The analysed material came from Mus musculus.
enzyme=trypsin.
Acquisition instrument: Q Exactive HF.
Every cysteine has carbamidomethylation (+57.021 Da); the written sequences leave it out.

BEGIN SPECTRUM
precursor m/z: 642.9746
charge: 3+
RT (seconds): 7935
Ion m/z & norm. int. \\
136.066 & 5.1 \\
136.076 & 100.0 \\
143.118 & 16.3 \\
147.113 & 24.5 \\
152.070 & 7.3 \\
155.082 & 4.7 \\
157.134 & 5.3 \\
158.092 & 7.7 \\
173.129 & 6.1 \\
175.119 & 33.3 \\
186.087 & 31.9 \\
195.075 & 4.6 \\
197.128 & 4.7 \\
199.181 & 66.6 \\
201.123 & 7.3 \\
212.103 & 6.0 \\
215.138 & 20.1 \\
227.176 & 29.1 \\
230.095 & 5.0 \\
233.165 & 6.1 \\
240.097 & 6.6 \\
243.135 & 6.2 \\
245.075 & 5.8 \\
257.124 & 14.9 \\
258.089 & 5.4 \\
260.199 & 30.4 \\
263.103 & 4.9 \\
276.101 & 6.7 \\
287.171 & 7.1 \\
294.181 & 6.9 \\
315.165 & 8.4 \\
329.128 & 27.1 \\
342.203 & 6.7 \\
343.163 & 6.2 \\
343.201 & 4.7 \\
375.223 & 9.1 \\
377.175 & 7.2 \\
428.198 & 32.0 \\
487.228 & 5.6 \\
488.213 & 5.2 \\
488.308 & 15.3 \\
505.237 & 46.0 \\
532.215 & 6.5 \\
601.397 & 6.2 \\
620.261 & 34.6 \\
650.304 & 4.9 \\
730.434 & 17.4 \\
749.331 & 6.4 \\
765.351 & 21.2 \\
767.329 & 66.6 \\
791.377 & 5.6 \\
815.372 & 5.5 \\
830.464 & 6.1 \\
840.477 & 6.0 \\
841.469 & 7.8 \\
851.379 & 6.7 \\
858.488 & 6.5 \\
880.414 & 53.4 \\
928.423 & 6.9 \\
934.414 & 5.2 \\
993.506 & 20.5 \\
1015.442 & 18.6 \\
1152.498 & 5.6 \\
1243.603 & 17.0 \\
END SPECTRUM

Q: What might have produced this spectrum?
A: NAAPCAVSYLLFDQSDR, probability 99%

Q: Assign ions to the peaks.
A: {"136.076": "imm(Y)", "158.092": "a2", "175.119": "y1", "186.087": "b2", "199.181": "int. LL-CO", "227.176": "int. LL", "230.095": "int. PC-CO", "240.097": "b3-NH3", "257.124": "b3", "258.089": "int. PC", "263.103": "int. FD", "329.128": "int. APC", "377.175": "y3", "428.198": "int. PCAV", "487.228": "y4-H2O", "488.213": "y4-NH3", "505.237": "y4", "620.261": "y5", "749.331": "y6-H2O", "767.329": "y6", "880.414": "y7", "934.414": "b9", "993.506": "y8", "1243.603": "y10"}

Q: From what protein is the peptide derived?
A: Cartilage-associated protein (Crtap, Q9CYD3), residues 312 to 328.